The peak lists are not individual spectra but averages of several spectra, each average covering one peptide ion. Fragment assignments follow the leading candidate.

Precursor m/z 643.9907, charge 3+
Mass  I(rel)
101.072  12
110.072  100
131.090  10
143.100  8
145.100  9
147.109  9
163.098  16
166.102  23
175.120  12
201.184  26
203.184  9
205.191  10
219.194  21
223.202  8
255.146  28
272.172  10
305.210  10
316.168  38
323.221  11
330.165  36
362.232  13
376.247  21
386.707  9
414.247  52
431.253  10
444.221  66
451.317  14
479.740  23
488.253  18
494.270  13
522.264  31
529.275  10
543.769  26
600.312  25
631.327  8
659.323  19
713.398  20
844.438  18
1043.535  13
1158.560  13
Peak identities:
y1: 175.120
y2: 272.172
y4: 414.247
y5: 529.275
y6: 600.312
y7: 713.398
y8: 844.438
y10: 1043.535
y11: 1158.560
b1: 362.232
b2: 522.264
b3: 659.323
b3^2: 330.165
b4^2: 386.707
b5^2: 444.221
b6^2: 479.740
b7^2: 543.769
y2-NH3: 255.146
a2: 494.270
a3: 631.327
int. MIA: 316.168
imm. Q: 101.072
imm. H: 110.072
cleaved tag: 305.210
Leading candidate: (itraq8)-GC(cam)HLDAQMIADAAPR
Probability correct: 0.99
Formula: C73[13C]7H132N25[15N]O25S2; Calculated mass: 1928.9504 Da; Matched intensity: 73%; From protein: Hydrogenase maturation factor HypB (hypB, P0AAN3); Residues: 165-179; Taxon: Escherichia coli; Residues the ladder does not order: none

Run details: Sampled organism(s): Escherichia coli. Ions fragmented via HCD.